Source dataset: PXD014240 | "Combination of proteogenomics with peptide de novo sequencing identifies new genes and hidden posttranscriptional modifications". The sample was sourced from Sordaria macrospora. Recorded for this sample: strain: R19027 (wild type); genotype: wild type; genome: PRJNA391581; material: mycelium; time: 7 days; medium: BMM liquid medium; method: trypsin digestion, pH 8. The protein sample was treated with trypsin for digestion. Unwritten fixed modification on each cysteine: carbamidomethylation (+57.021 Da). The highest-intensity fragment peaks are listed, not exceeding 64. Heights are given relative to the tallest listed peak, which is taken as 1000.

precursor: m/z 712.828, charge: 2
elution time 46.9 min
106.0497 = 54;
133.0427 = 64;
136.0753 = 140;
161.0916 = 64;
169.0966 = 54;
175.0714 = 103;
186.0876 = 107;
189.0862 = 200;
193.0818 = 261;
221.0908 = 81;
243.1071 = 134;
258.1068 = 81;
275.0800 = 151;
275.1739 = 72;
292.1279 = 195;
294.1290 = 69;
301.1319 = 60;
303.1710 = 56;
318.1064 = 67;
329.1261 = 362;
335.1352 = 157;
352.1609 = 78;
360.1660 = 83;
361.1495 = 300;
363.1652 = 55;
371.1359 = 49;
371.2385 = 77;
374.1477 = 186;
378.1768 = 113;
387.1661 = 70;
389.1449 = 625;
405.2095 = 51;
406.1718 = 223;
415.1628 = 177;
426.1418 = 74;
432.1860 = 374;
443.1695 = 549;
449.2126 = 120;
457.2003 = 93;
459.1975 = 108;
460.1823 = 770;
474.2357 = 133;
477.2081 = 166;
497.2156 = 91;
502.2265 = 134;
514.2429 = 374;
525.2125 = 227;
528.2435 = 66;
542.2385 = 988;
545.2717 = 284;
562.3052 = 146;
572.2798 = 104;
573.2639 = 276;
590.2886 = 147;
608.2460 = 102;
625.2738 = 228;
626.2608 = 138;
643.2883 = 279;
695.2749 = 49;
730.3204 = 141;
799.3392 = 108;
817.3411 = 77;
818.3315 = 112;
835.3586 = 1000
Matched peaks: 106.0497 y1, 193.0818 y2, 294.1290 y3, 835.3586 y8, 186.0876 b2, 243.1071 b3, 406.1718 b4, 477.2081 b5, 590.2886 b6, 175.0714 y2-H2O, 817.3411 y8-H2O, 818.3315 y8-NH3, 389.1449 b4-NH3, 459.1975 b5-H2O, 460.1823 b5-NH3, 572.2798 b6-H2O, 573.2639 b6-NH3, 378.1768 a4, 449.2126 a5, 292.1279 internal GYA, 329.1261 internal PAC, 335.1352 internal NGY, 374.1477 internal CNV, 405.2095 internal GYAI, 443.1695 internal PACN, 542.2385 internal PACNV, 643.2883 internal PACNVT, 133.0427 imm. C(cam), 136.0753 imm. Y
Putative peptide: ANGYAIPACNVTSS
Estimated probability: 99%
Modifications: only the fixed ones
Formula: C59H93N17O22S
Calculated monoisotopic mass: 1423.6402 Da
Intensity explained: 62%
Backbone bonds with an ion: 8 of 13
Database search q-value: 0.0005
Species: Sordaria macrospora
Precursor neutral mass: 1423.641 Da
Cleavage: one end was not made by the enzyme